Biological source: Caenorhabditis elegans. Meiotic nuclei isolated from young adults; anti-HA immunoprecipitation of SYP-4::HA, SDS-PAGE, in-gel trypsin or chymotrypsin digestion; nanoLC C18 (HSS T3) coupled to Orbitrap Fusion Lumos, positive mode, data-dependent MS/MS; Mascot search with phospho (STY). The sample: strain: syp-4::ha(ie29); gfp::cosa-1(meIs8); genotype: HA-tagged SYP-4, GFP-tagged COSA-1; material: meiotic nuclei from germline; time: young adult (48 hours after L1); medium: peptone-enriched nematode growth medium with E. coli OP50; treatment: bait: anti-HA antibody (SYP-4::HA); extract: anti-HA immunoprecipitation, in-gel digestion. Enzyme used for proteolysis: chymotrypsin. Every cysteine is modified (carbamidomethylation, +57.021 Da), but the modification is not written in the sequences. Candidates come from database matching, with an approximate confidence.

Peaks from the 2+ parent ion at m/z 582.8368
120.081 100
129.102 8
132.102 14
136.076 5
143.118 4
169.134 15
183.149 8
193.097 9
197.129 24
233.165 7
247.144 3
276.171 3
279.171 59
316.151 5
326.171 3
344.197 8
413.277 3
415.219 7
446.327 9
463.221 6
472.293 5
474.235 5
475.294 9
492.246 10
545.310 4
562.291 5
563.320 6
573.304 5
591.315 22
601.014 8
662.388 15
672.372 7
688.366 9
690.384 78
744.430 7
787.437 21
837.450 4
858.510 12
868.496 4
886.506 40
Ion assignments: 132.102 [y1]; 279.171 [y2]; 475.294 [y4]; 276.171 [b2]; 492.246 [b4]; 591.315 [b5]; 690.384 [b6]; 787.437 [b7]; 886.506 [b8]; 474.235 [b4-18]; 573.304 [b5-18]; 672.372 [b6-18]; 868.496 [b8-18]; 563.320 [a5]; 662.388 [a6]; 858.510 [a8]; 169.134 [int VP-28]; 197.129 [int VP]; 247.144 [int VF]; 316.151 [int TDV]; 344.197 [int PVF]; 415.219 [int TDVV]; 463.221 [int FTDV]; 120.081 [imm(F)]
Assignment: KFTDVVPVFL (99%)
PTMs: none
Elemental formula: C58H89N11O14
Monoisotopic mass: 1163.6590 Da
Matched intensity: 83%
Cleavages seen: 7 of 9
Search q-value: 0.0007
From protein: Probable 3-ketoacyl-CoA thiolase (hadb-1, P34255)
Protein positions: 232-241
Protein's organism: Caenorhabditis elegans
Neutral mass: 1163.659 Da
Termini: one end was not made by the enzyme